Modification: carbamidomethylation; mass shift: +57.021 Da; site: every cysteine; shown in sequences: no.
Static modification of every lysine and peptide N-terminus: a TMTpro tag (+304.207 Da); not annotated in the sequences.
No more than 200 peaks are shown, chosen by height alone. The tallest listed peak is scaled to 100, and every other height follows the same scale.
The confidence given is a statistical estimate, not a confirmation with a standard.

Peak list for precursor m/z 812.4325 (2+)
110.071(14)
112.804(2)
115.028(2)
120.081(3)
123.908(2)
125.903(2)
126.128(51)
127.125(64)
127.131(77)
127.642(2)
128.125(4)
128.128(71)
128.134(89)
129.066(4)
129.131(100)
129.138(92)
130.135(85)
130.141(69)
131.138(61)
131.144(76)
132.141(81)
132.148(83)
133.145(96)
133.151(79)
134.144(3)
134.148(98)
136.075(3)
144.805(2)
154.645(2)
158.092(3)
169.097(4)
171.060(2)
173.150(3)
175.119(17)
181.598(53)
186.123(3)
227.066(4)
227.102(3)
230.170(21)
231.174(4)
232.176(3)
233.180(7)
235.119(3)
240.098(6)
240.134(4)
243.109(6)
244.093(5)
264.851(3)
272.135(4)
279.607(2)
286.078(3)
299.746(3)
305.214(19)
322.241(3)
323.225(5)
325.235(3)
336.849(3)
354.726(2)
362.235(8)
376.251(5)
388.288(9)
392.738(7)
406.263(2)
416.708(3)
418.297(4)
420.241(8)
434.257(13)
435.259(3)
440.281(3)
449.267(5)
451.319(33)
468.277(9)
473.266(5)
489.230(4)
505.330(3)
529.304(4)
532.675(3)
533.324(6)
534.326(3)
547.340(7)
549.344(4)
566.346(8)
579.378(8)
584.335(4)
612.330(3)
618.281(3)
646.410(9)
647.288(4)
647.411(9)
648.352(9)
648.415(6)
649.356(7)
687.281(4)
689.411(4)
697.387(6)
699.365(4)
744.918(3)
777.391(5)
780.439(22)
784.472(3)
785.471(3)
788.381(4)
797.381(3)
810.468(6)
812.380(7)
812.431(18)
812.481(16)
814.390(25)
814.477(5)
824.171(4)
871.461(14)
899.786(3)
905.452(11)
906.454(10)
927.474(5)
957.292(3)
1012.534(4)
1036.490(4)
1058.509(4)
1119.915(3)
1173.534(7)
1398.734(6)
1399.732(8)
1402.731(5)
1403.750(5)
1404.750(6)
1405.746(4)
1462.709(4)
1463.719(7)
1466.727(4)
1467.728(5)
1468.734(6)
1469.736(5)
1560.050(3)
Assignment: GSYSDLMDK - 99%
PTMs: only the fixed ones
Intensity explained: 71%
Backbone bonds with an ion: 8 of 8
Measured neutral mass: 1622.850 Da
Order not fixed by the main ion series: none
Identified fragments:
126.128: reporter ion
127.125: reporter ion
127.131: reporter ion
128.125: reporter ion
128.128: reporter ion
128.134: reporter ion
129.131: reporter ion
129.138: reporter ion
130.135: reporter ion
130.141: reporter ion
131.138: reporter ion
131.144: reporter ion
132.141: reporter ion
132.148: reporter ion
133.145: reporter ion
133.151: reporter ion
134.144: reporter ion
134.148: reporter ion
136.075: Imm-Y
305.214: cleaved tag
362.235: b1
449.267: b2
451.319: y1
566.346: y2
584.335: a3
612.330: b3
697.387: y3
699.365: b4
810.468: y4
812.431: precursor^2
814.390: b5
927.474: b6
1012.534: y6
1058.509: b7
1173.534: b8

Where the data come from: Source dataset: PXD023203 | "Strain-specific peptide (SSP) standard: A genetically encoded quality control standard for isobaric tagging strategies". Source species: Mus musculus. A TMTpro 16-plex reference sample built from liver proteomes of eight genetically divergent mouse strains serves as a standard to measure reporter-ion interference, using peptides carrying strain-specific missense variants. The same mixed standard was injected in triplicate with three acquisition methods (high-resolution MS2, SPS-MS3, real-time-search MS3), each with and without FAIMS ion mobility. Sample details: material: liver; mixed channels: liver from 8 mouse strains (129S1/SvImJ, A/J, C57BL/6J, CAST/EiJ, NOD/ShiLtJ, NZO/HlLtJ, PWK/PhJ, WSB/EiJ). Peptides were produced with trypsin as the protease. Which instrument and fragmentation? Orbitrap Eclipse and HCD.